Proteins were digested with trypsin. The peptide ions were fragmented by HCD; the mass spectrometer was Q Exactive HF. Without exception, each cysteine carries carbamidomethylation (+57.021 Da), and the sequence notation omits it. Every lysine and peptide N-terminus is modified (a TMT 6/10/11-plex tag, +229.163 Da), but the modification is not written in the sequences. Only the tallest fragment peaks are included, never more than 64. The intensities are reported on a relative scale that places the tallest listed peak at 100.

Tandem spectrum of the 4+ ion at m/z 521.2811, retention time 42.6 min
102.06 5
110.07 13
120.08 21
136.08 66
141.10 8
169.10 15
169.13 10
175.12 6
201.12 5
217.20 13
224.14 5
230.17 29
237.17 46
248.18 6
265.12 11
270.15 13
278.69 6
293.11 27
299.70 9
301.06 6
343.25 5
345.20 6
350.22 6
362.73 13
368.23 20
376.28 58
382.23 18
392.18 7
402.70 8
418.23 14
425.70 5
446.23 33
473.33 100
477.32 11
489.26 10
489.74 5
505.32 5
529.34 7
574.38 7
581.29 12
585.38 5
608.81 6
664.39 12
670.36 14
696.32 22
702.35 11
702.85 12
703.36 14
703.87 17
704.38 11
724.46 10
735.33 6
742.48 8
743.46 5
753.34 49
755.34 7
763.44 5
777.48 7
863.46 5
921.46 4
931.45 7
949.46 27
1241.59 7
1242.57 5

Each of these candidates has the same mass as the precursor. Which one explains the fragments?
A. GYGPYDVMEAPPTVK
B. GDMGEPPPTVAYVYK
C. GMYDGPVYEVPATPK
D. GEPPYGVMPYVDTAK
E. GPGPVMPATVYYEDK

Final answer: C, GMYDGPVYEVPATPK. A count of matched b and y ions gives 2 for A, 1 for B, 9 for C, 1 for D and 1 for E.

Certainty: 0.99
Peaks accounted for: imm. E = 102.06; imm. Y = 136.08; internal PA-CO = 141.10; internal PA = 169.10; intact tag = 230.17; y2^2 = 237.17; internal YE-CO = 265.12; internal PAT = 270.15; y3-H2O^2 = 278.69; internal YE = 293.11; y5-H2O^2 = 362.73; y1 = 376.28; internal VYE = 392.18; b2 = 418.23; y2 = 473.33; y3 = 574.38; b3 = 581.29; b4 = 696.32; y5-H2O = 724.46; b5-H2O = 735.33; b5 = 753.34; b7-H2O = 931.45; b7 = 949.46